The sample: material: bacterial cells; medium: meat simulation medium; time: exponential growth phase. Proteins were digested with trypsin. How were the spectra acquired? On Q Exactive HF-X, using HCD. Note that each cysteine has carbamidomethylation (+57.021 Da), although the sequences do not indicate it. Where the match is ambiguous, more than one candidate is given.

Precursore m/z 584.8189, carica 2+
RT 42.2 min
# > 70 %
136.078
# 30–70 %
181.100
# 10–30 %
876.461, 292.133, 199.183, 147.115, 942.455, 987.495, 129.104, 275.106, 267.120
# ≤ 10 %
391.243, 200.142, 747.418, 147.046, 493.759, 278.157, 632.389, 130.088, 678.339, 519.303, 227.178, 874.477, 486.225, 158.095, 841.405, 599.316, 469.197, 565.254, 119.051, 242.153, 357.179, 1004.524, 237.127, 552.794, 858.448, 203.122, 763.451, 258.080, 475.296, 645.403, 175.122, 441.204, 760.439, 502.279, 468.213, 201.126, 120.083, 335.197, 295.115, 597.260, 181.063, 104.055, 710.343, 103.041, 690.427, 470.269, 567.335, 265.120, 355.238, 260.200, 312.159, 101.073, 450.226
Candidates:
1. LLTYIDDTSK (very strong)
Formula: C52H85N11O19 | Calculated monoisotopic mass: 1167.6023 Da | Mass error: +17.9 ppm | Intensity explained: 38% | Precursor neutral mass: 1167.623 Da | Order not fixed by the main ion series: T8-S9
Annotation:
y1-H2O 129.104
y1-NH3 130.088
immonium Y 136.078
y1 147.115
a2 199.183
b2 227.178
y3 335.197
y4 450.226
y5 565.254
y6 678.339
y7 841.405
y8 942.455
Likely also present: YQEDIQLMK/2 at m/z 584.30, with y2 278.157, b2 292.133, y3 391.243, y4 519.303, y5 632.389, y6 747.418, y7 876.461, y8 1004.524